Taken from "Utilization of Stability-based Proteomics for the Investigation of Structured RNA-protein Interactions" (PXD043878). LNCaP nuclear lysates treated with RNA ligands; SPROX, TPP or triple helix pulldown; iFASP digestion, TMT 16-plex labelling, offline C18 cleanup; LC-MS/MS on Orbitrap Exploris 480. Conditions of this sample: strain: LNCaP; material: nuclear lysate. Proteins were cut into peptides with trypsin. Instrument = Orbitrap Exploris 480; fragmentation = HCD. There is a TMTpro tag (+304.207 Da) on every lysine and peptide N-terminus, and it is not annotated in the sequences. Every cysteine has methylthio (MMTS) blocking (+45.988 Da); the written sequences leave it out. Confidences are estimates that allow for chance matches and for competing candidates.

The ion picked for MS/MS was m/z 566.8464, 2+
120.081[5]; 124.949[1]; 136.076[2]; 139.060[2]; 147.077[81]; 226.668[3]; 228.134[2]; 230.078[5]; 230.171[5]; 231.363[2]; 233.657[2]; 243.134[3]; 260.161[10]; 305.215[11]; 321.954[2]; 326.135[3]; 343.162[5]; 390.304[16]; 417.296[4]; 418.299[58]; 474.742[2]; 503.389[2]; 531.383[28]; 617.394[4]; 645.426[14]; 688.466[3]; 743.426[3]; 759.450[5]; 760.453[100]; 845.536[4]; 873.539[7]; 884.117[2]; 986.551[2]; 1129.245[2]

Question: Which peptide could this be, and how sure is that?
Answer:
* IINDLLQ - very high, 99%

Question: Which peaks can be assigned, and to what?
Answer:
mz,ion
760.45,b4
147.08,y1
418.30,b1
531.38,b2
390.30,a1
645.43,b3
305.22,cleaved tag
260.16,y2
873.54,b5
230.08,int. ND
343.16,int. IND
845.54,a5
243.13,y2-17
743.43,b4-17
228.13,int. IN
503.39,a2

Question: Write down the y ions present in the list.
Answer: y1 and y2.

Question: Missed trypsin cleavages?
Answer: No site was missed.

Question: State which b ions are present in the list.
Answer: b1, b2, b3, b4 and b5.

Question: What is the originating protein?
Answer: Far upstream element-binding protein 2 (KHSRP, Q92945), residues 385 to 391.